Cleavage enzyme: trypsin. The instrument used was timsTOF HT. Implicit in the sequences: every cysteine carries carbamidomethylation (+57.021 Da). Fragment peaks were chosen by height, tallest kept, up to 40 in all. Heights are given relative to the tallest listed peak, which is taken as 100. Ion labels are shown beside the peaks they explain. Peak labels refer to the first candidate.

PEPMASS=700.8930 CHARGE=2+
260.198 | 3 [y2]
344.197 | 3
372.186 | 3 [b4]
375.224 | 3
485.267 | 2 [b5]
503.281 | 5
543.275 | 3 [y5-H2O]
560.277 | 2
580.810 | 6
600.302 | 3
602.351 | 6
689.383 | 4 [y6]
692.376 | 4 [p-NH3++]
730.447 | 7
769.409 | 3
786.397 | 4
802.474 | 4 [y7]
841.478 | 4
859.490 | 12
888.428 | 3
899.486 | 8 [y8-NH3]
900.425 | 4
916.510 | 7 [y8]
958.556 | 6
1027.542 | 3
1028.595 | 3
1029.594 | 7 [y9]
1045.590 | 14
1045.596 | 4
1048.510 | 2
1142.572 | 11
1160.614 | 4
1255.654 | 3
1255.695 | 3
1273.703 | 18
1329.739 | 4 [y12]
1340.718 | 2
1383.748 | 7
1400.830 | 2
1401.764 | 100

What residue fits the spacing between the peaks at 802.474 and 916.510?
Here the gap is 114.036, a match for asparagine (N) with its residue mass of 114.043.

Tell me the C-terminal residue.
K (lysine).

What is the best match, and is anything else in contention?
{"ASNVINIKDEGLK": "99%"}

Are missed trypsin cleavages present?
The count is 1, after K8.

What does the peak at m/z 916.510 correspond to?
The ion observed at m/z 916.510 is y8. It represents the last 8 residues (NIKDEGLK), charge 1+.